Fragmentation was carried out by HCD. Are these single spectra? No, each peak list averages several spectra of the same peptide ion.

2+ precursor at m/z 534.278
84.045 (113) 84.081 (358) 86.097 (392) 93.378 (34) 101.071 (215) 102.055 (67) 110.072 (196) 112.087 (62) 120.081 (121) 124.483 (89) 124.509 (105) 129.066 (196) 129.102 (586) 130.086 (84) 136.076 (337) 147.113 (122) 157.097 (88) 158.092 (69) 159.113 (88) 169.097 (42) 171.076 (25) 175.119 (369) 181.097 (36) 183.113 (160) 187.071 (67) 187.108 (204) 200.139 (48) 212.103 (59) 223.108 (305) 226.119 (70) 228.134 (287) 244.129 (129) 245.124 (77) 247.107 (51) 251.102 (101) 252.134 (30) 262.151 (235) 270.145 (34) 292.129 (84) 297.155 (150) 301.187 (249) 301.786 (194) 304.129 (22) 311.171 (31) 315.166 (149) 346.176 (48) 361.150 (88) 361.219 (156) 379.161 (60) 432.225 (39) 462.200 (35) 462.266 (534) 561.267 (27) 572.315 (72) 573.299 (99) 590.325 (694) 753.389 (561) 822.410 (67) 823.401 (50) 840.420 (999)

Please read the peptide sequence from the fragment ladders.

With a charge of 2+, the precursor at m/z 534.278 amounts to 1066.541 Da as a neutral molecule.

The y-ion series, read from the C-terminus, with a start of 19.018 (water plus a proton):
y1 175.119: +156.101 = R
y2 262.151: +87.032 = S
y3 361.219: +99.068 = V
y4 462.266: +101.047 = T
y5 590.325: +128.059 = Q
y6 753.389: +163.064 = Y
y7 840.420: +87.031 = S
Gap from the last y ion to MH+: 227.13 = a mass that would fit A + R, or L/I + N, or Q + V

b series, N-terminal residue first, counted from a proton (1.007):
b 129.066: +128.059 = a mass that would fit Q, or A + G
b 228.134: +99.068 = V
b 315.166: +87.032 = S

So far the sequence reads <128.059>VSYQTVSR, with masses in place of the unread parts.

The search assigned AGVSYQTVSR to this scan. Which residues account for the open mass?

Gap 128.059 -> AG (128.059)
The whole peptide comes to 1066.541 Da, against 1066.541 measured.

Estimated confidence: 99%
Peak annotations: 84.045 (Q-NH3 immonium) | 101.071 (a_2) | 112.087 (R-NH3 immonium) | 129.066 (b_2) | 129.102 (int. GV-CO) | 136.076 (Y immonium) | 157.097 (int. GV) | 158.092 (y_1-NH3) | 159.113 (int. VS-CO) | 169.097 (int. VS-H2O) | 175.119 (y_1) | 187.108 (int. VS) | 200.139 (a_3) | 223.108 (int. SY-CO) | 226.119 (int. GVS-H2O) | 228.134 (b_3) | 244.129 (int. GVS) | 245.124 (y_2-NH3) | 251.102 (int. SY) | 262.151 (y_2) | 292.129 (int. YQ) | 297.155 (b_4-H2O) | 315.166 (b_4) | 361.150 (int. SYQ-H2O) | 361.219 (y_3) | 379.161 (int. SYQ) | 462.266 (y_4) | 572.315 (y_5-H2O) | 573.299 (y_5-NH3) | 590.325 (y_5) | 753.389 (y_6) | 822.410 (y_7-H2O) | 823.401 (y_7-NH3) | 840.420 (y_7)